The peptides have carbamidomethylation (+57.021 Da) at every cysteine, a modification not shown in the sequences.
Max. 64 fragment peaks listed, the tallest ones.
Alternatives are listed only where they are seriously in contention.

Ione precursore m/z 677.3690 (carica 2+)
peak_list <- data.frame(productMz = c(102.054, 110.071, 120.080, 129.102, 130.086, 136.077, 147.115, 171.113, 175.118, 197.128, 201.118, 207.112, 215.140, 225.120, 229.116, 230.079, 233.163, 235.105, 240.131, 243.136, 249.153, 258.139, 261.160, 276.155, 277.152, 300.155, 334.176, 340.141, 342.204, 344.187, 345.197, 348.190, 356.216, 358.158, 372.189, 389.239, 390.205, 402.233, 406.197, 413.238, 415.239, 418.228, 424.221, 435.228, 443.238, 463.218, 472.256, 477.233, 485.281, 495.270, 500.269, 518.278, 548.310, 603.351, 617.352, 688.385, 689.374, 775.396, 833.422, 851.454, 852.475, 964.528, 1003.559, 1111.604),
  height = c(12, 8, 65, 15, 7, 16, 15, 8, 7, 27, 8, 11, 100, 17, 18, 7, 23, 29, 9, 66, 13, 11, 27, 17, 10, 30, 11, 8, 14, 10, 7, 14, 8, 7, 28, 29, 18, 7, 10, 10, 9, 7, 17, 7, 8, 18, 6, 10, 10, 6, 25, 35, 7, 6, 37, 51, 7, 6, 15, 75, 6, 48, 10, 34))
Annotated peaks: 147.115 = y1, 276.155 = y2, 389.239 = y3, 518.278 = y4, 617.352 = y5, 688.385 = y6, 851.454 = y7, 964.528 = y8, 1111.604 = y9, 243.136 = b2, 390.205 = b3, 129.102 = y1-H2O, 130.086 = y1-NH3, 500.269 = y4-H2O, 225.120 = b2-H2O, 372.189 = b3-H2O, 485.281 = b4-H2O, 102.054 = a1, 215.140 = a2, 171.113 = AV internal, 233.163 = LF-CO internal, 261.160 = LF internal, 300.155 = AVE internal, 334.176 = YAV internal, 342.204 = VEL internal, 348.190 = LYA internal, 413.238 = AVEL internal, 424.221 = FLY internal, 463.218 = YAVE internal, 120.080 = imm(F), 136.077 = imm(Y)
Rank 1: ELFLYAVELEK
P(correct): 0.99
Theoretical neutral mass: 1352.7228 Da; Share of listed intensity explained: 73%; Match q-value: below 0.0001; Order not shown by the fragments: E1-L2

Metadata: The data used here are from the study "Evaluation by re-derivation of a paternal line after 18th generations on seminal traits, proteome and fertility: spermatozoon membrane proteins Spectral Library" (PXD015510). Source species: Oryctolagus cuniculus cuniculus. Conditions of this sample: strain: paternal line R; material: spermatozoa. Peptides were produced with trypsin as the protease. The mass spectrometer used for acquisition was TripleTOF 5600.